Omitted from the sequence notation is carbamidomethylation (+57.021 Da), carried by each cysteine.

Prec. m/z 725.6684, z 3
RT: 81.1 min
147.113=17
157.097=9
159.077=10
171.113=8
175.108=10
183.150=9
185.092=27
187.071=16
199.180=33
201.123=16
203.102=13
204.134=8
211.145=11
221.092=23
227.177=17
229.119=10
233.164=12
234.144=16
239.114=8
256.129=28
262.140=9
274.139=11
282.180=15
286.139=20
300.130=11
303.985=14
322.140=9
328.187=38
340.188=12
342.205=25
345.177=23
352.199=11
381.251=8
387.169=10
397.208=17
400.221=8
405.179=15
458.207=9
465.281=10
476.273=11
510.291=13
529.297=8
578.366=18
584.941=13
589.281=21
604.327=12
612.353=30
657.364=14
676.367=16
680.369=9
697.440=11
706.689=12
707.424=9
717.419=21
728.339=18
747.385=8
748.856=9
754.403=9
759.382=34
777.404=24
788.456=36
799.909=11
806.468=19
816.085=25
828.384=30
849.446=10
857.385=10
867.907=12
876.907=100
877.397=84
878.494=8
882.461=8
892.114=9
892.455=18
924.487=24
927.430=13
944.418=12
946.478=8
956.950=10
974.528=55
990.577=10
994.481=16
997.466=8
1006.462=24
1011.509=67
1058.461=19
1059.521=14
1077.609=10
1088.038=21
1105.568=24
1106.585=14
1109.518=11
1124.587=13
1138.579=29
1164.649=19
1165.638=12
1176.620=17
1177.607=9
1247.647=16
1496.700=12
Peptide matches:
1. YGTTPPQLDADSSYFLYSK with a sodium ion in place of a proton (+21.982 Da); the site is not settled (0.90)
Protein: Ig-like domain-containing protein (A0A3Q1M3L6)
Residues: 299-317
Taxon: Bos taurus
Fragment ions: y1 147.113, y2 234.144, y3 397.208, y4 510.291, y5 657.364, y8 994.481, y9 1109.518, y14(2+) 828.384, y15(2+) 876.907, y16(2+) 927.430, y18(2+) 1006.462, b2 221.092, b3 322.140, y15-18(2+) 867.907, y18-18(2+) 997.466, b4-18 405.179

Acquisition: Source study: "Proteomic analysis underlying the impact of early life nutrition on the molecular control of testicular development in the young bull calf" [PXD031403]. Biological source: Bos taurus. Sample details: material: testes parenchyma. Digestion protease: trypsin. Fragment spectra were generated by HCD and measured on Q Exactive.